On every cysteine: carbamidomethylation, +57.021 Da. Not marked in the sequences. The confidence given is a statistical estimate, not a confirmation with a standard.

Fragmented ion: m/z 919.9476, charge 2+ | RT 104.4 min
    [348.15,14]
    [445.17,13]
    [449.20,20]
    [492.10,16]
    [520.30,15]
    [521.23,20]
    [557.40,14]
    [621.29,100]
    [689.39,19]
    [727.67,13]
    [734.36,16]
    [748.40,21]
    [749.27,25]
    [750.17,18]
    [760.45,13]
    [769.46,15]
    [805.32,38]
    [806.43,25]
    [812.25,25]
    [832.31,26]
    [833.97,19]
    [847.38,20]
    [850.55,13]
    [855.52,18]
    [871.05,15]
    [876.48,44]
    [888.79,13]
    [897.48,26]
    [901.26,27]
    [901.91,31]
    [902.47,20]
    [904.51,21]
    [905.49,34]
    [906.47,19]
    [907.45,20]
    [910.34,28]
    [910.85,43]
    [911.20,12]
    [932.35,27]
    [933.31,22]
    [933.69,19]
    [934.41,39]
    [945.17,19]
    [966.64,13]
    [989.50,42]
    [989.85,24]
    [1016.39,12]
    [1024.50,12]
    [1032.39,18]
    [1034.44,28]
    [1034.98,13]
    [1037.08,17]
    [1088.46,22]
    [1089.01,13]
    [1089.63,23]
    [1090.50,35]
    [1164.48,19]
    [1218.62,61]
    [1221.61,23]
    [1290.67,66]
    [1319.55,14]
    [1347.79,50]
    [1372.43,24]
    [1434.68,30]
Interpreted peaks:
348.15  y3
449.20  y4
520.30  y5
621.29  y6
734.36  y7
805.32  y8
876.48  y9
989.50  y10
1290.67  y13
1347.79  y14
1434.68  y15
833.97  y17 2+
492.10  b5
1034.44  b11
1218.62  b13
1319.55  b14
832.31  b9-H2O
1016.39  b11-H2O
521.23  a6
910.85  p-H2O 2+
806.43  y8 isotope
Ranking:
1) GDTMSGPGFLAAITATNSK (confidence 0.99)
Modified residues: none | Formula: C78H127N21O28S | Theoretical neutral mass: 1837.8880 Da | Mass error: -4.0 ppm | Organism: Prymnesium parvum | Order not fixed by the main ion series: G1-D2, T3-M4, P7-F9, N17-K19

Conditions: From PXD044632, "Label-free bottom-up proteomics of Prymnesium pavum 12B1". Derived from Prymnesium parvum. The sample: strain: 12B1; material: lyophilized cell pellet; extract: tryptic peptides (urea/SDS lysate). The peptides come from proteins digested with trypsin. Tandem mass spectra were obtained on Orbitrap Fusion by means of CID fragmentation. The fragment scans are low resolution (about ±0.5 m/z).